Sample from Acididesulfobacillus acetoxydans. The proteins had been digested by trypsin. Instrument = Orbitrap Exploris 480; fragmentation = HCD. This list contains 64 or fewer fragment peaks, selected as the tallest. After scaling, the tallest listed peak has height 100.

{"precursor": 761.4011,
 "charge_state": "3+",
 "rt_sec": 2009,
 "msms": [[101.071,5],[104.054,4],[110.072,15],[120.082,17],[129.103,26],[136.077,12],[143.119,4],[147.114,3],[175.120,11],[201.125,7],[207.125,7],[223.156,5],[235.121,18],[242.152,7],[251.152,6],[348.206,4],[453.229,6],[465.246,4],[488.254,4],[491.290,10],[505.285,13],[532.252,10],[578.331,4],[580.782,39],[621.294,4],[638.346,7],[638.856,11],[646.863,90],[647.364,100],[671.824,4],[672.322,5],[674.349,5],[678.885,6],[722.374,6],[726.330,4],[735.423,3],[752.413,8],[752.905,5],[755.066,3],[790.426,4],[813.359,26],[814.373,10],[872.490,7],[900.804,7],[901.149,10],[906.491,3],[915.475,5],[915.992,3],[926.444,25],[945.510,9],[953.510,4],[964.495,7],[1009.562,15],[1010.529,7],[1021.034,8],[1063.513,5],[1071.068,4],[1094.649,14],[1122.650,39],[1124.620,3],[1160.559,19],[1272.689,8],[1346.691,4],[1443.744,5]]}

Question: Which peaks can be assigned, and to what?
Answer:
175.120,y1 +R
453.229,y3 +MF
726.330,y6 +TGD
813.359,y7 +S
926.444,y8 +I
1063.513,y9 +H
532.252,y9(2+)
1160.559,y10 +P
580.782,y10(2+)
964.495,y16(2+)
1021.034,y17(2+) +L
242.152,b3 +AAV
872.490,b8
1009.562,b9 +H
505.285,b9(2+)
1122.650,b10 +I
678.885,b12(2+) +PH
735.423,b13(2+) +I
915.475,b17(2+)
906.491,b17-H2O(2+)
1094.649,a10
348.206,internal HIP
104.054,imm(M)
110.072,imm(H)
120.082,imm(F)

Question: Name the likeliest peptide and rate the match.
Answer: AAVLVDRFHIPHISTGDMFR - confident

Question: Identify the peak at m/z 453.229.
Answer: Peak at m/z 453.229, assigned y3: the last 3 residues (MFR), charge 1+.

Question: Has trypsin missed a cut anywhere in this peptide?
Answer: 1 (after R7).

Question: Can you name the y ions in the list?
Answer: y1, y3, y6, y7, y8, y9, y10, y16 and y17.

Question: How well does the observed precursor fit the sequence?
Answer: The computed m/z is 761.4003; the error is therefore +1.1 ppm.